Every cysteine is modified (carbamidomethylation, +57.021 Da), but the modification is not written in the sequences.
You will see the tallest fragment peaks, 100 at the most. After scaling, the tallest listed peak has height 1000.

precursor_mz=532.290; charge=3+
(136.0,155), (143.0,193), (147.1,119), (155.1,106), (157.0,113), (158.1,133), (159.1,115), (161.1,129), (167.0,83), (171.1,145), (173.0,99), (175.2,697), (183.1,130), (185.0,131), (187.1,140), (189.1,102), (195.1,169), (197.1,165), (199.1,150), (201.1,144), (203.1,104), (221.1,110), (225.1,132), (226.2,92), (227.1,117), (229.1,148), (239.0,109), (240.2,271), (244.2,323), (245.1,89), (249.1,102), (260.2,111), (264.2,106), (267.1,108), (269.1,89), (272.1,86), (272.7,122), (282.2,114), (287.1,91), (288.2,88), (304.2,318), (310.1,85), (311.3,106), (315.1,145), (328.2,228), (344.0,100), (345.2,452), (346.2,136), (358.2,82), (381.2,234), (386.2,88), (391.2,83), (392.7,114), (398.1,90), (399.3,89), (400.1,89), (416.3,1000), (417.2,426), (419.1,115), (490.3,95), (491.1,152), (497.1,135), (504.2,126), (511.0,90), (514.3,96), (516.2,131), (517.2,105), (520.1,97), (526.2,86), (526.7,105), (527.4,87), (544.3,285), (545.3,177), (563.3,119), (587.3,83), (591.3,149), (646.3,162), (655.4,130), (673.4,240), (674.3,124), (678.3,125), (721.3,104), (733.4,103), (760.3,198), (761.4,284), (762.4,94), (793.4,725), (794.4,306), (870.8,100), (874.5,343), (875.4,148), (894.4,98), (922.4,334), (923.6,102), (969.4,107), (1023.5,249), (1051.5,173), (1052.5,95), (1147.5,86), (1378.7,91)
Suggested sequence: (pyro)-QIRPLSDEEKAGLR
Estimated confidence: near certain
Modified residues: cyclisation to pyroglutamate on the N-terminus | Formula: C68H115N21O23 | Theoretical neutral mass: 1593.8475 Da | Bond coverage: 11 of 13 | Organism: Escherichia coli | Observed mass: 1593.848 Da | Residues the ladder does not order: Q1-I2, P4-L5
Labelled peaks: 175.2 is y1+ | 288.2 is y2+ | 345.2 is y3+ | 416.3 is y4+ | 544.3 is y5+ | 673.4 is y6+ | 225.1 is b2+ | 381.2 is b3+ | 591.3 is b5+ | 678.3 is b6+ | 793.4 is b7+ | 922.4 is b8+ | 1051.5 is b9+ | 158.1 is y1-NH3+ | 328.2 is y3-NH3+ | 655.4 is y6-H2O+ | 197.1 is a2+ | 674.3 is y6+ M+1 | 794.4 is b7+ M+1 | 923.6 is b8+ M+1 | 1052.5 is b9+ M+1

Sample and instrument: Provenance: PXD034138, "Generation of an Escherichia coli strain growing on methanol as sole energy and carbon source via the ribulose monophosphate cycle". Species of origin: Escherichia coli. The sample: material: cells. Protease used: trypsin. These spectra were measured on Orbitrap Fusion Lumos. Fragment masses are of low resolution, good to about 0.5 m/z.